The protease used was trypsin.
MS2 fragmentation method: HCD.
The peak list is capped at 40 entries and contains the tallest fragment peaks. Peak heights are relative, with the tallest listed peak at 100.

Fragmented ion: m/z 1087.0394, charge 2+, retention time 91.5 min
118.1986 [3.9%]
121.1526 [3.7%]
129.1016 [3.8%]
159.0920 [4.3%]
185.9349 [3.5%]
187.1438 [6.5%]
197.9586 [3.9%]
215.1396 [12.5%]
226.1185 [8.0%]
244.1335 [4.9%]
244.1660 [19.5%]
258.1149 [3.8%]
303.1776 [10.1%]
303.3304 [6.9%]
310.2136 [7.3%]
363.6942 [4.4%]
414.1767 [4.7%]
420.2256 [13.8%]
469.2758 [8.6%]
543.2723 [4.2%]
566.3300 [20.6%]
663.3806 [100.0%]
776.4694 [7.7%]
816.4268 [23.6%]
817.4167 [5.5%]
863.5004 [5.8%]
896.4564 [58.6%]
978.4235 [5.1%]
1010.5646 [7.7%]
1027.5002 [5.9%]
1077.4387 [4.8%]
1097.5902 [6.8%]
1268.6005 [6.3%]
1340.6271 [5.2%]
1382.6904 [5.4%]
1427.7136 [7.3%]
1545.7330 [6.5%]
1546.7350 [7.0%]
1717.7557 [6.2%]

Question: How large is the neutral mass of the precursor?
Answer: Mass (neutral) 2172.064 Da, computed as (m/z − 1.00728) × 2.

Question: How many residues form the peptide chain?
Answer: Peptide length = 20 residues.

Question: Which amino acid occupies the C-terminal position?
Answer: Residue: lysine (K).

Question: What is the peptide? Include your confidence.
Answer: ITIESSDSNESFSLPPPQPK
Reliability: 99%

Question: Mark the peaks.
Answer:
129.1016  y1-18
187.1438  a2
215.1396  b2
226.1185  int(PQ)
244.1660  y2
310.2136  b3-18
420.2256  int(PPPQ)
469.2758  y4
566.3300  y5
663.3806  y6
776.4694  y7
863.5004  y8
1010.5646  y9
1097.5902  y10
1427.7136  y13

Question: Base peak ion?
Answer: The peak at m/z 663.3806 comes from y6, that is, the last 6 residues (PPPQPK), charge 1+.

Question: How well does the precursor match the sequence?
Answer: The error is +2.6 ppm relative to the theoretical m/z of 1087.0366.